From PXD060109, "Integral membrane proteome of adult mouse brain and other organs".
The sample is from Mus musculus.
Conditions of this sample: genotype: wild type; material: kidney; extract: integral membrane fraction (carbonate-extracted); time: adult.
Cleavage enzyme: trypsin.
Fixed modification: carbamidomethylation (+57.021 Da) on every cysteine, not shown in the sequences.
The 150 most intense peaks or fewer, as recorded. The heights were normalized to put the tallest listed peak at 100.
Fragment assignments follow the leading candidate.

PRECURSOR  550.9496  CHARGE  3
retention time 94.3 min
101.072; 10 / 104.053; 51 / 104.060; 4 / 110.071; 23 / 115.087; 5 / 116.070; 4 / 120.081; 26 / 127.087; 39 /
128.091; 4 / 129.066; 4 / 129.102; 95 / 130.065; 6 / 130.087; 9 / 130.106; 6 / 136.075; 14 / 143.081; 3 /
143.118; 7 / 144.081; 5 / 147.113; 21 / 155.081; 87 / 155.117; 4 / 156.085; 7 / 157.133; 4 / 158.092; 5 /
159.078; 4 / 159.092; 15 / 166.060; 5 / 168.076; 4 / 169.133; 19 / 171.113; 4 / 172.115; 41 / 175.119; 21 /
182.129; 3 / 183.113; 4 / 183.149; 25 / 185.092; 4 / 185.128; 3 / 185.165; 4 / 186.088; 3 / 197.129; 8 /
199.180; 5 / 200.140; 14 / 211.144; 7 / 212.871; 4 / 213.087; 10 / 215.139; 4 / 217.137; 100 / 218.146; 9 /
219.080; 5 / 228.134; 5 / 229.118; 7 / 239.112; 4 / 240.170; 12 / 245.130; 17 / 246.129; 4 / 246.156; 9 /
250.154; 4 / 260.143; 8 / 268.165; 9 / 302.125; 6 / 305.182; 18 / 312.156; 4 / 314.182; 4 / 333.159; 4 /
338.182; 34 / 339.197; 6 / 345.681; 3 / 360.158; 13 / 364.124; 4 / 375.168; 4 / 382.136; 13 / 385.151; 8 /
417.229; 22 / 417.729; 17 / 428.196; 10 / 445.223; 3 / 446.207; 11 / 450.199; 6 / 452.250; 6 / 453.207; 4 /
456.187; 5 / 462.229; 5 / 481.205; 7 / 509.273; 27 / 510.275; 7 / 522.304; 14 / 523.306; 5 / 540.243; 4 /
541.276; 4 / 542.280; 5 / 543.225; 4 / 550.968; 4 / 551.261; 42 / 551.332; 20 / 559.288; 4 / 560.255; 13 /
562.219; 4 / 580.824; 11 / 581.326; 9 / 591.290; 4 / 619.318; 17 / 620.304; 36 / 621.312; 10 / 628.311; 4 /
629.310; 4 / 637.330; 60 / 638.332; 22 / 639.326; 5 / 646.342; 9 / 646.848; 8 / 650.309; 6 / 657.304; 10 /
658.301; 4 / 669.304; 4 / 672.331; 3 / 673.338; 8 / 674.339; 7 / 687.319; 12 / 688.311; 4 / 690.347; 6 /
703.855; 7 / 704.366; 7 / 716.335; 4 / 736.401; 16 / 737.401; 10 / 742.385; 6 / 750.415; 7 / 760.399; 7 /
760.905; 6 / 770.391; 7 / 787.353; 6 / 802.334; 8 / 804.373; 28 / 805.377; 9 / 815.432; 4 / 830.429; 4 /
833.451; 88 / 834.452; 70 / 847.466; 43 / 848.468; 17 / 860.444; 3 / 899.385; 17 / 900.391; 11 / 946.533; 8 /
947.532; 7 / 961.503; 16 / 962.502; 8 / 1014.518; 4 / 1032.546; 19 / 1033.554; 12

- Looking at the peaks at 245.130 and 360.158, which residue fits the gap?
  Gap 115.028: aspartate (D), residue mass 115.027.

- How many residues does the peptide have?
  It has 15 residues.

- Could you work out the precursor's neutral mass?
  1649.827 Da [(m/z − 1.00728) × 3].

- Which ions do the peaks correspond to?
  y1 (147.113); y3 (305.182); y4 (452.250); y5 (509.273); y6 (637.330); y7 (750.415); y8 (847.466); y9 (961.503); y10 (1032.546); y11 2+ (580.824); y12 2+ (646.342); y13 2+ (703.855); y14 2+ (760.399); b2 (245.130); b3 (360.158); b7 (804.373); b9 (1014.518); y1-H2O (129.102); y1-NH3 (130.087); y2-H2O (200.140); y6-H2O (619.318); y6-NH3 (620.304); b7-NH3 (787.353); b11-H2O 2+ (591.290); a2 (217.137); internal-KAN (314.182); internal-DMK (375.168); internal-MKAN (445.223); internal-DMKA (446.207); Imm-Q (101.072); Imm-M (104.053); Imm-F (120.081); y1-H2O 13C (130.106); y5 13C (510.275); y11 2+ 13C (581.326); y6-NH3 13C (621.312); y6 13C (638.332); y12 2+ 13C (646.848); y14 2+ 13C (760.905); b7 13C (805.377); y8 13C (848.468); y9 13C (962.502); y10 13C (1033.554)

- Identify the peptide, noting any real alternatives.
  MLDMKANPIQGFSAK
Chance of being right: 99%

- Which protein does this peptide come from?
  Cytochrome c oxidase subunit 4 isoform 1, mitochondrial (Cox4i1, P19783), residues 145 to 159.

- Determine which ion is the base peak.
  Assignment for m/z 217.137: a2, i.e. the first 2 residues (ML), charge 1+, minus CO.

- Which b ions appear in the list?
  b2, b3, b7 and b9.

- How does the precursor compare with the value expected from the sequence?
  A theoretical m/z of 550.9496 puts the error at 0.0 ppm.